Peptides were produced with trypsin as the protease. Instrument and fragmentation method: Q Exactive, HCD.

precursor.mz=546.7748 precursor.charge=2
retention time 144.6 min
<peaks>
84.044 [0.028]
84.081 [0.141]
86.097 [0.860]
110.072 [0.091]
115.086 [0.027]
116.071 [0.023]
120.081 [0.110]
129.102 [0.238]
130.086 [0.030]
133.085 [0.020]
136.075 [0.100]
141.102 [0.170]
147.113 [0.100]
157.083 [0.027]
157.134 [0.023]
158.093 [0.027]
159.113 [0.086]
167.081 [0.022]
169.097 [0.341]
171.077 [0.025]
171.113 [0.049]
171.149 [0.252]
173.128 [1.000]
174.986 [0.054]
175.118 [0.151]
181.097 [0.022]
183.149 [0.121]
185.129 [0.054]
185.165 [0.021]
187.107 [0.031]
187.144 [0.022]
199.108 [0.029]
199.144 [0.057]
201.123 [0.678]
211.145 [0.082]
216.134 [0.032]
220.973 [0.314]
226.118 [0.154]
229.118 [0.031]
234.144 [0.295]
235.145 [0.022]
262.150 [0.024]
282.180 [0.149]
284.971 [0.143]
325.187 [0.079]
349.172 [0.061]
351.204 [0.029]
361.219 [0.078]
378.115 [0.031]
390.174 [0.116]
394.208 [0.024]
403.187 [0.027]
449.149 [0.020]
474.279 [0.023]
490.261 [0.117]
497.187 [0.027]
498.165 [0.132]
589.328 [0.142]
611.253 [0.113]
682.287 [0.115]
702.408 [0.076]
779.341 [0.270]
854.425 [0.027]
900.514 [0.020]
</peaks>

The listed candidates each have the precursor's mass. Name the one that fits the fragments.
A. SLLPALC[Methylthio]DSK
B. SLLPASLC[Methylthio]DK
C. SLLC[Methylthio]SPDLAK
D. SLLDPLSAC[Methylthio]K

Result: A, SLLPALC[Methylthio]DSK.

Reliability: 99%
Fragment assignments: imm K-17 (84.08) | imm L/I (86.10) | y_1-18 (129.10) | y_1-17 (130.09) | int PA-28 (141.10) | y_1 (147.11) | int AL-28 (157.13) | int PA (169.10) | a_2 (173.13) | int LP-28 (183.15) | int AL (185.13) | b_2 (201.12) | int LP (211.15) | y_2-18 (216.13) | y_2 (234.14) | int LPA (282.18) | y_3 (349.17) | int LC[Methylthio]D (378.12) | y_7^2 (390.17) | int ALC[Methylthio]D (449.15) | y_4 (498.17) | y_5 (611.25) | y_6 (682.29) | y_7 (779.34)